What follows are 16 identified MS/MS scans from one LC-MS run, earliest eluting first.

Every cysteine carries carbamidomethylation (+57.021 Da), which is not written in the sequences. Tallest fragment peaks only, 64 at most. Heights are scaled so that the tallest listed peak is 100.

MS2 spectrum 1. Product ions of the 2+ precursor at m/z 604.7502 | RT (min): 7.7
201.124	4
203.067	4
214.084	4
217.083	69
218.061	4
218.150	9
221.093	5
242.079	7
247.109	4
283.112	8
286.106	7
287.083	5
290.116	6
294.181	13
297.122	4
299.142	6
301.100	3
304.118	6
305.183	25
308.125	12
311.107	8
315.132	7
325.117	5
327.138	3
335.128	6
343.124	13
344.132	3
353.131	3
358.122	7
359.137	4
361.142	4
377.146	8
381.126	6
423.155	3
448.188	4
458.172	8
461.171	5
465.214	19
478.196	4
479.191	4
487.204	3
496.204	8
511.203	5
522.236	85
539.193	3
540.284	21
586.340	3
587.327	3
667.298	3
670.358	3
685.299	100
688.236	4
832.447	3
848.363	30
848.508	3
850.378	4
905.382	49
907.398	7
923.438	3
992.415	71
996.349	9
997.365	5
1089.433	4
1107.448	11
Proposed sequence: TDSGYYGCSAK, probability 99%
Chemical formula: C50H73N13O20S | Intensity explained: 72% | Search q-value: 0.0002 | Residues the ladder does not order: A10-K11
Explained peaks: {"y2-17": 201.12, "internal-DS": 203.07, "b2": 217.08, "internal-GC": 218.06, "y2": 218.15, "internal-GY": 221.09, "b3-18": 286.11, "internal-SGY-18": 290.12, "internal-YY-28": 299.14, "b3": 304.12, "y3": 305.18, "internal-SGY": 308.13, "internal-YY": 327.14, "b4-18": 343.12, "internal-YGC": 381.13, "internal-DSGY": 423.16, "y4-17": 448.19, "y4": 465.21, "y5": 522.24, "y6": 685.30, "y7": 848.36, "y8": 905.38, "y9": 992.42, "y10-18": 1089.43, "y10": 1107.45}

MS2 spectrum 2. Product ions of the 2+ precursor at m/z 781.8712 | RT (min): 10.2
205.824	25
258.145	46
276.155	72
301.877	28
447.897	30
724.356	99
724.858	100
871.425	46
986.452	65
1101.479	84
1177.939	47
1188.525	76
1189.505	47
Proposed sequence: DGSRVEVQDDSVEK, probability 90%
Chemical formula: C62H103N19O28 | Intensity explained: 67% | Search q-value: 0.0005 | Residues the ladder does not order: G2-Q8, S11-V12, E13-K14
Explained peaks: {"y2-18": 258.15, "y2": 276.16, "y13^2": 724.36, "y13^2 isotope": 724.86, "b8": 871.43, "b9": 986.45, "b10": 1101.48}

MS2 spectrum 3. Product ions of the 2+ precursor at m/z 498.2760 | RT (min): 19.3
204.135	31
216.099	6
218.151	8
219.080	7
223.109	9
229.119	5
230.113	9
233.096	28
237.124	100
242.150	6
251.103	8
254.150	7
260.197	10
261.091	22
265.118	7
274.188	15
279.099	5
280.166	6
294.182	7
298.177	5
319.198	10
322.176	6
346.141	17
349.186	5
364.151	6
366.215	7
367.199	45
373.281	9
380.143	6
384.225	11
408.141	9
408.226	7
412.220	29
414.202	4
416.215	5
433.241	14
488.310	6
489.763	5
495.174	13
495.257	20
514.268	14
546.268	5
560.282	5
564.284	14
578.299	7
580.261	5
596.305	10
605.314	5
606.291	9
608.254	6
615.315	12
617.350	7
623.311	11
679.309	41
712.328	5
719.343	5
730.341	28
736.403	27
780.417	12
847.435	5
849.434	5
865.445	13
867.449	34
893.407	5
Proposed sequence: KSYEDLLK, probability 90%
Chemical formula: C45H74N10O15 | Intensity explained: 11% | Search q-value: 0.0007 | Residues the ladder does not order: none
Explained peaks: {"y2": 260.20, "y3": 373.28, "b7-18^2": 416.22, "y4": 488.31, "prec-17^2": 489.76, "y5": 617.35, "y6": 780.42, "b7": 849.43, "y7": 867.45}
Likely interfering peptide: MELQSNFK (2+, m/z 498.75): b2 261.09, y2 294.18, y3 408.23, y4 495.26, y6 736.40, y7 865.45

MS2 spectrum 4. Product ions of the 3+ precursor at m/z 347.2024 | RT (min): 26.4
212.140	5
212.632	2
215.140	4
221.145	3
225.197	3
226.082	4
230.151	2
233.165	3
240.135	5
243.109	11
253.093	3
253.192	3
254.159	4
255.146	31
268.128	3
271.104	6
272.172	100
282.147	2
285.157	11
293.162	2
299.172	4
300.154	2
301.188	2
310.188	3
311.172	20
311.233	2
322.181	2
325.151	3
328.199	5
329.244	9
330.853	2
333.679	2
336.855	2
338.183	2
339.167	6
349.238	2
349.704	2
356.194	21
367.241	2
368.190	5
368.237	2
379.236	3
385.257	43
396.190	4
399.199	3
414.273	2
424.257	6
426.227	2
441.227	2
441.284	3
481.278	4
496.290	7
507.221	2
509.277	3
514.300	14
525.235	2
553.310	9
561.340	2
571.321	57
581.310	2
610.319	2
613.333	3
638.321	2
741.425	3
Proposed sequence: LANGLGEIPR, probability 99%
Chemical formula: C45H78N14O14 | Intensity explained: 68% | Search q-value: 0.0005 | Residues the ladder does not order: L1-N3, P9-R10
Explained peaks: {"internal-ANG": 243.11, "y2-17": 255.15, "y2": 272.17, "b3-17": 282.15, "internal-NGL": 285.16, "b3": 299.17, "internal-LGE": 300.15, "a4": 328.20, "b4-18": 338.18, "b4-17": 339.17, "b4": 356.19, "y3": 385.26, "y4-18": 496.29, "b6-17": 509.28, "y4": 514.30, "y5-18": 553.31, "y5": 571.32, "b7-17": 638.32, "y7": 741.43}

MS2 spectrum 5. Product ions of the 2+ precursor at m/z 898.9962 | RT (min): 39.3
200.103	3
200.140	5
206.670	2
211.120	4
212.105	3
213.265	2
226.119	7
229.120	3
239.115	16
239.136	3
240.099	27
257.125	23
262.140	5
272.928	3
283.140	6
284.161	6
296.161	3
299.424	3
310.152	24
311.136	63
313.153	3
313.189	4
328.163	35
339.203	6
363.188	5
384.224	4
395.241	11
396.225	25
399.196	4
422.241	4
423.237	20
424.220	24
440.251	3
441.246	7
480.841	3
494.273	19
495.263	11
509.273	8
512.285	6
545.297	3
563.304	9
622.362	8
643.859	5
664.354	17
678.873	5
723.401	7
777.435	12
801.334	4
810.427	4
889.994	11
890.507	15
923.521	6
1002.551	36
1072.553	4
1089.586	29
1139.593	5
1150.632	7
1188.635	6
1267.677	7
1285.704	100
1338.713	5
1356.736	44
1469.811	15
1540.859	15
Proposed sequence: QQAIAPVSPQITSLTDK, probability 99%
Chemical formula: C78H133N21O27 | Intensity explained: 82% | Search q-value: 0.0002 | Residues the ladder does not order: P9-Q10, S13-L14, D16-K17
Explained peaks: {"internal-QA": 200.10, "internal-PQ": 226.12, "b2-18": 239.12, "b2-17": 240.10, "b2": 257.13, "y2": 262.14, "internal-PVS": 284.16, "b3-18": 310.15, "b3-17": 311.14, "internal-SPQ": 313.15, "internal-QAI": 313.19, "b3": 328.16, "internal-PQI": 339.20, "y3": 363.19, "internal-QAIA": 384.22, "b4-18": 423.24, "b4-17": 424.22, "internal-PQIT": 440.25, "b4": 441.25, "b5-18": 494.27, "b5-17": 495.26, "internal-PVSPQ": 509.27, "b5": 512.29, "y10^2": 545.30, "y5": 563.30, "y6": 664.35, "y13^2": 678.87, "y7": 777.44, "prec-18^2": 889.99, "y9": 1002.55, "y10-17": 1072.55, "y10": 1089.59, "y11": 1188.64, "y12-18": 1267.68, "y12": 1285.70, "y13-18": 1338.71, "y13": 1356.74, "y14": 1469.81, "y15": 1540.86}

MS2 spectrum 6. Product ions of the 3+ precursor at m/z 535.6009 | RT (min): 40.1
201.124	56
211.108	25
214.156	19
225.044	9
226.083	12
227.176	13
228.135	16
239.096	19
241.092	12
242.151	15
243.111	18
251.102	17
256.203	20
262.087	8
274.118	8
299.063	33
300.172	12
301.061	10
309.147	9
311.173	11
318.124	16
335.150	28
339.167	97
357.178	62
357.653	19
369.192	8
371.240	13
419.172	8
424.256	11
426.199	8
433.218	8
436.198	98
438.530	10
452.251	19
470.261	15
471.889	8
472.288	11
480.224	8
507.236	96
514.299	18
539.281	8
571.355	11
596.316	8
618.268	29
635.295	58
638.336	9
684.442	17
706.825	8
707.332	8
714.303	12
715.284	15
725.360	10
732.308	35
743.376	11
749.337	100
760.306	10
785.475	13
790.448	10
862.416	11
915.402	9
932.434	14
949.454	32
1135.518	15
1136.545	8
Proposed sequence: EVQIWSINQATCR, probability 99%
Chemical formula: C68H109N21O22S | Intensity explained: 68% | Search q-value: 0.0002 | Residues the ladder does not order: E1-Q3, C12-R13
Explained peaks: {"a2": 201.12, "b2-18": 211.11, "internal-QI-28": 214.16, "internal-VQ": 228.14, "internal-QI": 242.15, "internal-NQ": 243.11, "internal-TC": 262.09, "internal-WS": 274.12, "internal-IW": 300.17, "y5-18^2": 309.15, "y2-17": 318.12, "y2": 335.15, "b3-18": 339.17, "b3": 357.18, "y3-17": 419.17, "y3": 436.20, "b4-18": 452.25, "b4": 470.26, "y4": 507.24, "y5-17": 618.27, "y5": 635.30, "b5-18": 638.34, "b6-18": 725.36, "y6-17": 732.31, "b6": 743.38, "y6": 749.34, "y7": 862.42, "y8-17": 932.43, "y8": 949.45}

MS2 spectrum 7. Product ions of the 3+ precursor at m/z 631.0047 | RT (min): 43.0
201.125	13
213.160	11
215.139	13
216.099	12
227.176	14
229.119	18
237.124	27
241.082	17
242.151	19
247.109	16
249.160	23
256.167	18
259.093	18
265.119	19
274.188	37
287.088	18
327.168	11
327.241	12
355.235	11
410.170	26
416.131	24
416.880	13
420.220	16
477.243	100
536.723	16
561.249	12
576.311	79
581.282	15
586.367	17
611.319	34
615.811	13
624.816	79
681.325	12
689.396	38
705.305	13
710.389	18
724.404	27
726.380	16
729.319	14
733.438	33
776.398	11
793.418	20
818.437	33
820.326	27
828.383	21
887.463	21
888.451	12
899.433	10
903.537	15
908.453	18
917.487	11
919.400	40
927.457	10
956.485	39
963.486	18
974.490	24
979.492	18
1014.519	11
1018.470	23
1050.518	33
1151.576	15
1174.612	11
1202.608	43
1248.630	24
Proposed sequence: LRPEDIYSVEIVGGSTR, probability 99%
Chemical formula: C82H135N23O28 | Intensity explained: 33% | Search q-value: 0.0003 | Residues the ladder does not order: L1-D5, G14-R17
Explained peaks: {"y4": 420.22, "y5": 477.24, "y6": 576.31, "b5": 611.32, "y7": 689.40, "internal-PEDIYS": 705.31, "b6": 724.40, "y8": 818.44, "b7": 887.46, "b8-18": 956.49, "b8": 974.49, "a10": 1174.61, "b10": 1202.61}

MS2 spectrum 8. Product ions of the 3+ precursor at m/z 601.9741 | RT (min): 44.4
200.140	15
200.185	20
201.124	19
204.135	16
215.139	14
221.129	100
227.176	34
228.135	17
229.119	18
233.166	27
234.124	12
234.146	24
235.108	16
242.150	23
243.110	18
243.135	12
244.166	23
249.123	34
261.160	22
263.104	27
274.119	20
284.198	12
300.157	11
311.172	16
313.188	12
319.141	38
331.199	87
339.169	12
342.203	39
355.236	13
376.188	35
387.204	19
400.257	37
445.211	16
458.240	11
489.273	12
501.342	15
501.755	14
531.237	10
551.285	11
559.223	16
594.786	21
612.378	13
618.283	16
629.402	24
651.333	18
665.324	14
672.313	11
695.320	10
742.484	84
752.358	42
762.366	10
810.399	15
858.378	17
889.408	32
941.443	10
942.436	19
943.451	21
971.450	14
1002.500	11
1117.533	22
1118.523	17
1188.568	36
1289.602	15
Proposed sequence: ALGNFLADLHSNGYPSK, probability 99%
Chemical formula: C81H122N22O25 | Intensity explained: 32% | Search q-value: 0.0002 | Residues the ladder does not order: A1-L2, N4-F5, G13-Y14, S16-K17
Explained peaks: {"y2": 234.15, "b3": 242.15, "internal-LAD": 300.16, "y3-18": 313.19, "internal-GNF": 319.14, "y3": 331.20, "b4-17": 339.17, "y8^2": 445.21, "y9^2": 501.76, "y5": 551.29, "y11^2": 594.79, "y12^2": 651.33, "y6": 665.32, "y7": 752.36, "y15^2": 810.40, "y8": 889.41, "y9": 1002.50, "y10": 1117.53, "y11": 1188.57}

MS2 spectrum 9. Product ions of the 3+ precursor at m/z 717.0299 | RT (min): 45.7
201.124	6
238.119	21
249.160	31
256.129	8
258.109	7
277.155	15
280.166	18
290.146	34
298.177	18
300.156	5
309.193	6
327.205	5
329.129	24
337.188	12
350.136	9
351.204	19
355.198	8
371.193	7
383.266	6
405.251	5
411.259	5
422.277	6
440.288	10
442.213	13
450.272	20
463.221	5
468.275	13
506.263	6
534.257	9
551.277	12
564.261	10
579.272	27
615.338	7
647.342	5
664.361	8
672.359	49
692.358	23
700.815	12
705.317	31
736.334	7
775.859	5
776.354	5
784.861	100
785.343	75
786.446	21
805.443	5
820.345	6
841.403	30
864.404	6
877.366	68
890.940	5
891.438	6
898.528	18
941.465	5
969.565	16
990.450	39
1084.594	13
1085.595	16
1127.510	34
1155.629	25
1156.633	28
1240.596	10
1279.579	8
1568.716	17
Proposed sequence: LGPTVIPACLHIGDSVNDDR, probability 99%
Chemical formula: C91H149N27O31S | Intensity explained: 57% | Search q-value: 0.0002 | Residues the ladder does not order: L1-P3, S15-D18, D19-R20
Explained peaks: {"internal-TV": 201.12, "internal-GPT-18": 238.12, "internal-GPT": 256.13, "internal-PTV-18": 280.17, "y2": 290.15, "internal-PTV": 298.18, "internal-PAC": 329.13, "b4-18": 351.20, "internal-GPTV": 355.20, "internal-PTVI": 411.26, "internal-IPAC": 442.21, "b5-18": 450.27, "y10^2": 564.26, "internal-PACLH": 579.27, "internal-PACLHI": 692.36, "y12^2": 700.82, "y6": 705.32, "y13^2": 736.33, "y14-18^2": 775.86, "y14-17^2": 776.35, "y14^2": 784.86, "y7": 820.35, "y15^2": 841.40, "y8": 877.37, "y16^2": 890.94, "y16^2 isotope": 891.44, "y17^2": 941.47, "y9": 990.45, "y10": 1127.51, "y11": 1240.60, "y14": 1568.72}

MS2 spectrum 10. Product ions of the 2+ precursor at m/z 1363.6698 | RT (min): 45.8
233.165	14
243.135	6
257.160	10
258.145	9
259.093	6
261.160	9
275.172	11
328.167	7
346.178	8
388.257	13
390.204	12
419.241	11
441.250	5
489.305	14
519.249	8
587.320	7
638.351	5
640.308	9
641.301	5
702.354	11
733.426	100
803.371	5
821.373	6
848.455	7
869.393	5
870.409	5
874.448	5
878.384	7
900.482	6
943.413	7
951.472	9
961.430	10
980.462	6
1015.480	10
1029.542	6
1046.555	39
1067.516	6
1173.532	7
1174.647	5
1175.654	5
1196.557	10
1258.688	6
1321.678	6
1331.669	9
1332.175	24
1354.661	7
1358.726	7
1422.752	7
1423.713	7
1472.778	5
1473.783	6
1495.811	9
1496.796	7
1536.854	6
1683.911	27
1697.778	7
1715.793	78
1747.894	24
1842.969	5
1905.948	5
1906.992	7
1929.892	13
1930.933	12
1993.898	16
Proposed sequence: FLEESSQGTPDLTM[+15.9949]KPTDPFTIQK, probability 99%
Chemical formula: C120H188N28O42S | Intensity explained: 60% | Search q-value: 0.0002 | Residues the ladder does not order: F1-L2, S5-Q7, P10-L12, P16-T17, P19-F20, Q23-K24
Explained peaks: {"a2": 233.17, "internal-LE": 243.14, "y2-18": 257.16, "y2-17": 258.15, "internal-EE": 259.09, "b2": 261.16, "y2": 275.17, "internal-PFT-18": 328.17, "internal-PFT": 346.18, "y3": 388.26, "b3": 390.20, "y4": 489.31, "b4": 519.25, "internal-PFTIQ": 587.32, "internal-PDLTM[+15.9949]K": 702.35, "y6": 733.43, "b7-18": 803.37, "b7": 821.37, "y7": 848.46, "y15^2": 874.45, "b8": 878.38, "b9-18": 961.43, "y9-17": 1029.54, "y9": 1046.56, "y10": 1174.65, "y10 isotope": 1175.65, "y11": 1321.68, "prec-64^2": 1331.67, "prec-64^2 isotope": 1332.18, "prec-18^2": 1354.66, "y12-64": 1358.73, "y12": 1422.75, "y15": 1747.89, "y17": 1905.95, "b18": 1993.90}

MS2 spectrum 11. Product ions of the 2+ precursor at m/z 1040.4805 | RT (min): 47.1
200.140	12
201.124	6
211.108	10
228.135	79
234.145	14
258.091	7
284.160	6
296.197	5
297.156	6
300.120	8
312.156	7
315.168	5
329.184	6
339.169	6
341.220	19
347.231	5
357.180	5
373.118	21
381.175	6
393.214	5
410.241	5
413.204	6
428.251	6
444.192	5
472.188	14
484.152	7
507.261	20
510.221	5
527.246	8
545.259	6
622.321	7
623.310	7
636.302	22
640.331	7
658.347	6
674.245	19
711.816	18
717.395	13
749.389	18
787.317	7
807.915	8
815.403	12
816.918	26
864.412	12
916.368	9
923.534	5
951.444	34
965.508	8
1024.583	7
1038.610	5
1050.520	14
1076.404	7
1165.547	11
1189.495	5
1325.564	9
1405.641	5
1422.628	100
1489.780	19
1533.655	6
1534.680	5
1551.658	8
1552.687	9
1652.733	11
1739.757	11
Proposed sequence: LNLSTEPCDVSDIECISK, probability 90%
Chemical formula: C85H142N22O34S2 | Intensity explained: 68% | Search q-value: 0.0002 | Residues the ladder does not order: L1-N2, S17-K18
Explained peaks: {"a2": 200.14, "internal-LS": 201.12, "b2-17": 211.11, "b2": 228.14, "y2": 234.15, "internal-PC": 258.09, "internal-NLS-18": 297.16, "internal-NLS": 315.17, "b3": 341.22, "y3": 347.23, "internal-PCD": 373.12, "b4-18": 410.24, "b4": 428.25, "internal-PCDV": 472.19, "y4": 507.26, "y5": 636.30, "b6-18": 640.33, "b6": 658.35, "internal-PCDVSD": 674.25, "y12^2": 711.82, "y6": 749.39, "y7": 864.41, "y8": 951.44, "y9": 1050.52, "y10": 1165.55, "y11": 1325.56, "y12": 1422.63, "y13-18": 1533.66, "y13": 1551.66, "y14": 1652.73, "y15": 1739.76}

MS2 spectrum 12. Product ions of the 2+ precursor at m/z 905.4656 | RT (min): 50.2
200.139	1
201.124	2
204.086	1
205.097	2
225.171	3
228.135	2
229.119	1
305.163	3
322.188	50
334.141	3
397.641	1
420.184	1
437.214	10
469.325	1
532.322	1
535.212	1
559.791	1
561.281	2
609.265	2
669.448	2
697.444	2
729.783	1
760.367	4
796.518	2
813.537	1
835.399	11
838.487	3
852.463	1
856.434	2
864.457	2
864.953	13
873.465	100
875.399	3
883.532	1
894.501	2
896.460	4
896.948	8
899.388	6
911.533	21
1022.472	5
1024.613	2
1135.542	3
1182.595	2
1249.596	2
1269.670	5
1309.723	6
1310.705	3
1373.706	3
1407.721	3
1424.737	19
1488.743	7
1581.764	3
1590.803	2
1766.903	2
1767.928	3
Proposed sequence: RLGGISIVDLSM[+15.9949]DDFR, probability 90%
Chemical formula: C77H128N22O26S | Intensity explained: 73% | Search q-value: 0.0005 | Residues the ladder does not order: R1-I7, S11-D13, F15-R16
Explained peaks: {"internal-LGG": 228.14, "y2-17": 305.16, "y2": 322.19, "y3-17": 420.18, "y3": 437.21, "y4-17": 535.21, "b7": 697.44, "b8": 796.52, "y7-64": 835.40, "prec-64^2": 873.47, "a9": 883.53, "b9-17": 894.50, "prec-18^2": 896.46, "prec-17^2": 896.95, "y7": 899.39, "b9": 911.53, "b10": 1024.61, "b13": 1373.71, "b14-64": 1424.74, "b14": 1488.74}

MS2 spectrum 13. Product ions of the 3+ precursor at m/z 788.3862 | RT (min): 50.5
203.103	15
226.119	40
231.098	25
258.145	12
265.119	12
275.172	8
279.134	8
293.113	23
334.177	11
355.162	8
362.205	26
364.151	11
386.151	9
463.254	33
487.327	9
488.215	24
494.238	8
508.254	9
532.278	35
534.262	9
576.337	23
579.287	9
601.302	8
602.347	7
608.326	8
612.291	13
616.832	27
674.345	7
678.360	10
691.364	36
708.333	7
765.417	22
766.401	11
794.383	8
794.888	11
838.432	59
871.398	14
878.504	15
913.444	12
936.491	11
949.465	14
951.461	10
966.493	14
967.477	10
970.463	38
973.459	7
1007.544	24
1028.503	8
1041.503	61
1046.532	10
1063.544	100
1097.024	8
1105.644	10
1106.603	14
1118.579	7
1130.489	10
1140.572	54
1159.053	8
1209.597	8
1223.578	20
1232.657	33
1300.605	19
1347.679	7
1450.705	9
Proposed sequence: GIYEAIEHGAVCPQFDITSQK, probability 99%
Chemical formula: C104H159N27O34S | Intensity explained: 66% | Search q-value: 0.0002 | Residues the ladder does not order: G1-I2, E4-A5, I6-E7, Q20-K21
Explained peaks: {"internal-PQ": 226.12, "y2-17": 258.15, "internal-YE-28": 265.12, "y2": 275.17, "internal-YE": 293.11, "b3": 334.18, "y3": 362.21, "internal-YEA": 364.15, "internal-CPQ": 386.15, "y4": 463.25, "internal-PQFD": 488.22, "y9^2": 532.28, "b5": 534.26, "y5": 576.34, "internal-PQFDI": 601.30, "y10^2": 612.29, "y6": 691.36, "y14^2": 794.38, "y14^2 isotope": 794.89, "y7": 838.43, "b8": 913.44, "y8-17": 949.47, "y8": 966.49, "b9": 970.46, "b10": 1041.50, "y9": 1063.54, "y19^2": 1097.02, "b11": 1140.57, "y10": 1223.58, "b12": 1300.61, "y13": 1450.71}
Likely interfering peptide: TENPQEIYDNILK (2+, m/z 788.90): b2 231.10, y4 487.33, y6 765.42, y7 878.50, y8 1007.54, y10 1232.66

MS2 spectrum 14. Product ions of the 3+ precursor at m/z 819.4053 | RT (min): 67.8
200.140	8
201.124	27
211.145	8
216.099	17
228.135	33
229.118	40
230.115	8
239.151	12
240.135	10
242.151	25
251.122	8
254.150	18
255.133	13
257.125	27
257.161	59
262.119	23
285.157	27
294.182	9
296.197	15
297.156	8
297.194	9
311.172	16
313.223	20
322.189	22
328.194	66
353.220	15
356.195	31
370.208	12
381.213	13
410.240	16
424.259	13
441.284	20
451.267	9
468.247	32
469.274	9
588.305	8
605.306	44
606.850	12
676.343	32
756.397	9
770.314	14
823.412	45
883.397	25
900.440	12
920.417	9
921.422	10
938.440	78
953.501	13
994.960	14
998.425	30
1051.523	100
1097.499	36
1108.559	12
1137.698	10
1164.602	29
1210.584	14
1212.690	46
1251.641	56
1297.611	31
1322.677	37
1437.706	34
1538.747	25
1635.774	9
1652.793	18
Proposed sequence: GAGVALGMFNTDASIIDFAHSSFK, probability 99%
Chemical formula: C110H166N28O34S | Intensity explained: 59% | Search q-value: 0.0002 | Residues the ladder does not order: G1-V4, G7-M8, F23-K24
Explained peaks: {"internal-SI": 201.12, "internal-NT": 216.10, "internal-AGV": 228.14, "internal-ID": 229.12, "internal-ALG": 242.15, "a4": 257.16, "internal-FN": 262.12, "b4": 285.16, "y2": 294.18, "b5": 356.20, "y3": 381.21, "a6": 441.28, "b6-18": 451.27, "y4": 468.25, "b6": 469.27, "y5": 605.31, "y6": 676.34, "y7": 823.41, "y16^2": 900.44, "y8": 938.44, "y9": 1051.52, "y10": 1164.60, "y11": 1251.64, "y12": 1322.68, "y13": 1437.71, "y14": 1538.75, "y15-17": 1635.77, "y15": 1652.79}

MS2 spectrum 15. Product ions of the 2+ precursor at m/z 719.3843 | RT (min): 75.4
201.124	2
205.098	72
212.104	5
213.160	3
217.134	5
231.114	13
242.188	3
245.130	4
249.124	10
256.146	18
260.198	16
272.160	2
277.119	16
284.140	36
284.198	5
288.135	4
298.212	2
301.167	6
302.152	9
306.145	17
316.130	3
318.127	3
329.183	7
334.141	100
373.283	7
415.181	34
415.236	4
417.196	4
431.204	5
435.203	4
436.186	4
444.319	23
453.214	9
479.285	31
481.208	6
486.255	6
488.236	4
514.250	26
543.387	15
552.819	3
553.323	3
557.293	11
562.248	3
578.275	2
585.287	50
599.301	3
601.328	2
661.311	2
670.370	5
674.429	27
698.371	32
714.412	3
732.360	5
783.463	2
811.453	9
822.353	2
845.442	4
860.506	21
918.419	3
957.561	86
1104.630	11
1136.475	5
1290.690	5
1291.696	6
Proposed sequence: FGEFPWMVAILK, probability 99%
Chemical formula: C72H104N14O15S | Intensity explained: 86% | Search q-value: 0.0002 | Residues the ladder does not order: L11-K12
Explained peaks: {"b2": 205.10, "internal-FP-28": 217.13, "y2-18": 242.19, "internal-FP": 245.13, "internal-EF-28": 249.12, "internal-PW-28": 256.15, "y2": 260.20, "internal-EF": 277.12, "internal-PW": 284.14, "internal-VAI": 284.20, "internal-AIL": 298.21, "internal-MVA": 302.15, "a3": 306.15, "b3-18": 316.13, "internal-WM": 318.13, "b3": 334.14, "y3": 373.28, "internal-PWM": 415.18, "internal-MVAI": 415.24, "internal-WMV": 417.20, "y4": 444.32, "a4": 453.21, "y8^2": 479.29, "b4": 481.21, "internal-WMVA": 488.24, "internal-PWMV": 514.25, "y5": 543.39, "y9^2": 552.82, "y9^2 isotope": 553.32, "internal-FPWM": 562.25, "internal-PWMVA": 585.29, "y6": 674.43, "internal-PWMVAI": 698.37, "y7": 860.51, "y8": 957.56, "y9": 1104.63, "y11": 1290.69, "y11 isotope": 1291.70}

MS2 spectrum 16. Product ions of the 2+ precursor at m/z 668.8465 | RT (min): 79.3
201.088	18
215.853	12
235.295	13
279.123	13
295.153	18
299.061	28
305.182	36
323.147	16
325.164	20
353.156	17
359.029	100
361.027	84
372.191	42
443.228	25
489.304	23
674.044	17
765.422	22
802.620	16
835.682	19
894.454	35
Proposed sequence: [-17.0265]-QIFAEFEALTGK, probability 90%
Chemical formula: C63H93N13O19 | Intensity explained: 32% | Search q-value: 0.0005 | Residues the ladder does not order: Q1-F3, F6-E7, A8-L9, T10-K12
Explained peaks: {"y3": 305.18, "b3": 372.19, "b4": 443.23, "y5": 489.30, "y7": 765.42, "y8": 894.45}

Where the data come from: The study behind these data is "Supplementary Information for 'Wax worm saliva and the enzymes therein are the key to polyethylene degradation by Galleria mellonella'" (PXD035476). The sample was prepared from Galleria mellonella. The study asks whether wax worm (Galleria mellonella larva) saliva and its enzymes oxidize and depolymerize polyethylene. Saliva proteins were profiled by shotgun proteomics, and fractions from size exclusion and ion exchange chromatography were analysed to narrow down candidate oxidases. Sample conditions: material: saliva; time: larva; medium: beeswax. Digestion was done with trypsin. Instrument = Q Exactive HF.